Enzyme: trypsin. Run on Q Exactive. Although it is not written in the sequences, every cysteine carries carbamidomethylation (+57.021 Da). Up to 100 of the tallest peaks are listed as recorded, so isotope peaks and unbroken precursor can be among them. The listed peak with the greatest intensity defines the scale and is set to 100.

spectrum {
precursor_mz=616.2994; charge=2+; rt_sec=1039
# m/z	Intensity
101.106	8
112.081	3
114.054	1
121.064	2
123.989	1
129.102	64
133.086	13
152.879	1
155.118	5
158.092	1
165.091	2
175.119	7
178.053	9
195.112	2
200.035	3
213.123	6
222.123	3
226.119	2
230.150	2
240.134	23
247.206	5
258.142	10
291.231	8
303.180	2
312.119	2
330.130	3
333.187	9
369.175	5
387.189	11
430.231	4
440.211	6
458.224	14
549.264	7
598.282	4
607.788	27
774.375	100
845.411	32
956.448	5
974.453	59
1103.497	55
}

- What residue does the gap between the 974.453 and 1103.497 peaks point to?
  A gap of 129.044 fits glutamate (E), residue mass 129.043.

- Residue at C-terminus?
  Arginine, symbol R.

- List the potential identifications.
  KEEAPQSEGTR
Confidence: 99%

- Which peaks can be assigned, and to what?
  101.106 -> a1; 158.092 -> y1-NH3; 175.119 -> y1; 226.119 -> internal-PQ; 230.150 -> a2; 240.134 -> b2-H2O; 258.142 -> b2; 312.119 -> internal-EEA-H2O; 330.130 -> internal-EEA; 333.187 -> y3; 369.175 -> b3-H2O; 387.189 -> b3; 430.231 -> a4; 440.211 -> b4-H2O; 458.224 -> b4; 549.264 -> y5; 607.788 -> p-NH3++; 774.375 -> y7; 845.411 -> y8; 974.453 -> y9; 1103.497 -> y10

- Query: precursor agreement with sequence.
  A theoretical m/z of 616.2993 puts the error at +0.2 ppm.

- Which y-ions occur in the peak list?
  y1, y3, y5, y7, y8, y9 and y10.